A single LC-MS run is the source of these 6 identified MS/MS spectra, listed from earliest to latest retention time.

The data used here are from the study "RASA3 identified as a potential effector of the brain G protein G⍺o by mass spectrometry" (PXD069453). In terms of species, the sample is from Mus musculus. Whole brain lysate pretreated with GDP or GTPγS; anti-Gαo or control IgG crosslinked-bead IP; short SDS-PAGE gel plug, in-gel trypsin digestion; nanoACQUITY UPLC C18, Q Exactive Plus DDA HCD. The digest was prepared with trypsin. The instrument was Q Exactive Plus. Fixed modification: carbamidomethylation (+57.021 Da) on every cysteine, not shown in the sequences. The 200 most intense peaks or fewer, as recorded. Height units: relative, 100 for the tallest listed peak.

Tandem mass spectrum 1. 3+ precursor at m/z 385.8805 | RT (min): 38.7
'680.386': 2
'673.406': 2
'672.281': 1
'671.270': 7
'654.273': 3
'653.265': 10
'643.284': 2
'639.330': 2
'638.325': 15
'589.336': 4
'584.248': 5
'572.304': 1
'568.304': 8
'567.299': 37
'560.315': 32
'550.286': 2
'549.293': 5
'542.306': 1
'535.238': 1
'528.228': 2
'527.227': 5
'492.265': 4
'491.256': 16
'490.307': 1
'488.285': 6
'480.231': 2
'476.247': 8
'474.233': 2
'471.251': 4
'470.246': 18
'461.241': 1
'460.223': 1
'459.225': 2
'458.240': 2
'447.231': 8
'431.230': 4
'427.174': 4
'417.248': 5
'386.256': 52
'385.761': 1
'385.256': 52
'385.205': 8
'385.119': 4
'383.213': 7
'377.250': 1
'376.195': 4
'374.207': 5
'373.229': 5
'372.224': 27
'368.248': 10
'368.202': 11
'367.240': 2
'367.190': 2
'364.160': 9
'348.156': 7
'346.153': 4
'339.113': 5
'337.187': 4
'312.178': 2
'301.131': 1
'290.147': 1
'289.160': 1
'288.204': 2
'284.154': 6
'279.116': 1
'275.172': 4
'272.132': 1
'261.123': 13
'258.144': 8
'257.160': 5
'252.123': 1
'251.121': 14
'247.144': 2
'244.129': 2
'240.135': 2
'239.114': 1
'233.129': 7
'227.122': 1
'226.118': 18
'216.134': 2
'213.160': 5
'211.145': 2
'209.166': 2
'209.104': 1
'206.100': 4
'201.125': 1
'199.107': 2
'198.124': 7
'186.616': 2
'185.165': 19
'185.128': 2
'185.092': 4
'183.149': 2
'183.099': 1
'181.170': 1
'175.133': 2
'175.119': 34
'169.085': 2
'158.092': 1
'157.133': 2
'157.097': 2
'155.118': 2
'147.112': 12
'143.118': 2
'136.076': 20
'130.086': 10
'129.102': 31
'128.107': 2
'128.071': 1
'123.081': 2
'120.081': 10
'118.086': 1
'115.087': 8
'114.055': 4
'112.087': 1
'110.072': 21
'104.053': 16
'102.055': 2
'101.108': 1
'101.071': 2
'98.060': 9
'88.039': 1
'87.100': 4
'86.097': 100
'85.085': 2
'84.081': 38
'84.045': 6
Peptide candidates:
  KSPYLPSAHR: 99%
Modified residues: none | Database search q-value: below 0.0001 | Measured neutral mass: 1154.620 Da
Explained peaks: 84.081 -> immonium K-17 | 85.085 -> immonium K-17 isotope | 86.097 -> immonium L/I | 87.100 -> immonium L/I isotope | 101.108 -> a1 | 110.072 -> immonium H | 112.087 -> immonium R-17 | 136.076 -> immonium Y | 157.097 -> b3^2 | 158.092 -> y1-17 | 175.119 -> y1 | 198.124 -> b2-18 | 199.107 -> b2-17 | 216.134 -> b2 | 284.154 -> y5^2 | 312.178 -> y2 | 348.156 -> int(SPY) | 374.207 -> int(PYL) | 383.213 -> y3 | 458.240 -> b4-18 | 459.225 -> b4-17 | 461.241 -> int(SPYL) | 470.246 -> y4 | 471.251 -> y4 isotope | 476.247 -> b4 | 491.256 -> b9^2 | 549.293 -> y5-18 | 567.299 -> y5 | 568.304 -> y5 isotope | 572.304 -> b5-17 | 589.336 -> b5 | 680.386 -> y6

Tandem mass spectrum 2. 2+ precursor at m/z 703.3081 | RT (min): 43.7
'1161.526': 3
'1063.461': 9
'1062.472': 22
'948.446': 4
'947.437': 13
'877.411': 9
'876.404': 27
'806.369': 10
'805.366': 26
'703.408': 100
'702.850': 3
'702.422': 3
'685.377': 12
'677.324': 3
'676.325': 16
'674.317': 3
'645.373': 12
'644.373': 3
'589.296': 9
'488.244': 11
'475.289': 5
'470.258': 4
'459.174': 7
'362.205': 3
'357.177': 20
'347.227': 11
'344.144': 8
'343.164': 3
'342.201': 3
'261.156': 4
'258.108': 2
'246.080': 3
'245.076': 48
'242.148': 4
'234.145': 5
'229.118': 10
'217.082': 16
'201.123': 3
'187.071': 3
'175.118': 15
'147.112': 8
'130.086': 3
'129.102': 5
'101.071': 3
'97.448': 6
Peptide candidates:
  DEVDAAESTPTDR: 99%
Modified residues: none | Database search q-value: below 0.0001 | Measured neutral mass: 1404.602 Da
Explained peaks: 175.118 -> y1 | 187.071 -> int(DA) | 201.123 -> int(EV-28) | 217.082 -> a2 | 229.118 -> int(EV) | 245.076 -> b2 | 246.080 -> b2 isotope | 258.108 -> int(DAA) | 344.144 -> b3 | 357.177 -> int(VDAA) | 459.174 -> b4 | 488.244 -> y4 | 589.296 -> y5 | 676.325 -> y6 | 677.324 -> y6 isotope | 805.366 -> y7 | 806.369 -> y7 isotope | 876.404 -> y8 | 877.411 -> y8 isotope | 947.437 -> y9 | 948.446 -> y9 isotope | 1062.472 -> y10 | 1161.526 -> y11

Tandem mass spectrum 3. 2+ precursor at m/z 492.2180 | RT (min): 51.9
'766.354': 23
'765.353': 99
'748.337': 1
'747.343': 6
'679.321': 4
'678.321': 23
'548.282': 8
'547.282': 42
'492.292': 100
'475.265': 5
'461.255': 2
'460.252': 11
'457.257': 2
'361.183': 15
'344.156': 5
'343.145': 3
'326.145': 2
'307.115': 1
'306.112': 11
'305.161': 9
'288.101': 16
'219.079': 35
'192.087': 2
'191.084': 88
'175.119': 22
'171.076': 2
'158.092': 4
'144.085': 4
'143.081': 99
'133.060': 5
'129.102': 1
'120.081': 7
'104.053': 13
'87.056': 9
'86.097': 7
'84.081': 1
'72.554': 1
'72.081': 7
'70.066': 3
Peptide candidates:
  SMSMSVGER: 99%
Modified residues: none | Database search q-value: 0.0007 | Measured neutral mass: 982.421 Da
Explained peaks: 72.081 -> immonium V | 104.053 -> immonium M | 158.092 -> y1-17 | 175.119 -> y1 | 191.084 -> a2 | 192.087 -> a2 isotope | 219.079 -> b2 | 288.101 -> b3-18 | 306.112 -> b3 | 307.115 -> b3 isotope | 344.156 -> y3-17 | 361.183 -> y3 | 460.252 -> y4 | 461.255 -> y4 isotope | 547.282 -> y5 | 548.282 -> y5 isotope | 678.321 -> y6 | 679.321 -> y6 isotope | 747.343 -> y7-18 | 765.353 -> y7 | 766.354 -> y7 isotope

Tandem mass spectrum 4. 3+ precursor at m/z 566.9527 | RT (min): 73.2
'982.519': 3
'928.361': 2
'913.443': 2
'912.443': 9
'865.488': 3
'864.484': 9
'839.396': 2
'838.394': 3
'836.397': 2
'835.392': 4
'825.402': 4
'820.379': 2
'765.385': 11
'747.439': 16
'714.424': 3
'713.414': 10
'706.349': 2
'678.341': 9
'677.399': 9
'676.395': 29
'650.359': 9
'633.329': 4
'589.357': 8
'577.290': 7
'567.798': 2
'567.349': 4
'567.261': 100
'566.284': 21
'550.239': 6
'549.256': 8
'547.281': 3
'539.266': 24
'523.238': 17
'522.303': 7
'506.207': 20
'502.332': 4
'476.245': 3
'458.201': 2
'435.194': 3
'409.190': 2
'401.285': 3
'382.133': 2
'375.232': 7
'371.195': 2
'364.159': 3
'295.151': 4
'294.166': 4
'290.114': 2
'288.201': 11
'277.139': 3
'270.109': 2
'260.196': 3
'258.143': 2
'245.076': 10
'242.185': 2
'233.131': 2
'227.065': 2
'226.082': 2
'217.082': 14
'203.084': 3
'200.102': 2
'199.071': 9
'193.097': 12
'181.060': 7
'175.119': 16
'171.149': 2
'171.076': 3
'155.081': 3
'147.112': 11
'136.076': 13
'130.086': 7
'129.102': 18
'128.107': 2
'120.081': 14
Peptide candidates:
  KVYEGGSNVDQFVTR: 99%
Modified residues: none | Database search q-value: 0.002 | Measured neutral mass: 1697.836 Da
Explained peaks: 120.081 -> immonium F | 136.076 -> immonium Y | 175.119 -> y1 | 375.232 -> y3 | 409.190 -> b8-18^2 | 476.245 -> int(QFVT) | 522.303 -> y4 | 577.290 -> b5 | 633.329 -> y5-17 | 650.359 -> y5 | 765.385 -> y6 | 835.392 -> b8 | 836.397 -> b8 isotope

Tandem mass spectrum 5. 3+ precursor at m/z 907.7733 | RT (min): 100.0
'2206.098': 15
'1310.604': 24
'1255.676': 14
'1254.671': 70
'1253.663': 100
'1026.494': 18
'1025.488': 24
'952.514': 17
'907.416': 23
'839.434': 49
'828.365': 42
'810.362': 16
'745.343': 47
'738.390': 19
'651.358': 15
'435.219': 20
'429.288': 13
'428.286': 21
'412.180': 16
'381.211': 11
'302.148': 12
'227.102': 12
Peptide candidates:
  VPAEGSEGTPEGQAGTPGFLTSPELHR: 90%
Modified residues: none | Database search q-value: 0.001 | Measured neutral mass: 2720.298 Da
Explained peaks: 227.102 -> int(PE) | 302.148 -> int(PGF) | 412.180 -> int(PEGQ) | 651.358 -> y5 | 738.390 -> y6 | 810.362 -> b9-18 | 828.365 -> b9 | 839.434 -> y7 | 952.514 -> y8 | 1253.663 -> y11 | 1254.671 -> y11 isotope | 1255.676 -> y11 2nd isotope | 1310.604 -> b14

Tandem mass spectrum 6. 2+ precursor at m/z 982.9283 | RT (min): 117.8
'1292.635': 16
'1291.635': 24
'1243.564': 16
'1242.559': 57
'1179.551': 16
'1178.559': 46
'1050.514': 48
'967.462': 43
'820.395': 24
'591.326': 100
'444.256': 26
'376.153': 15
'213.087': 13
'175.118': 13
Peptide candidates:
  YPDSM[Oxidation]LGAM[Oxidation]FGGDFPTAR: 90%
Modified residues: oxidation on M5 and oxidation on M9 | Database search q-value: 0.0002 | Measured neutral mass: 1963.842 Da
Explained peaks: 175.118 -> y1 | 213.087 -> int(PD) | 376.153 -> b3 | 444.256 -> y4 | 591.326 -> y5 | 820.395 -> y8 | 967.462 -> y9 | 1178.559 -> y12-64 | 1242.559 -> y12 | 1243.564 -> y12 isotope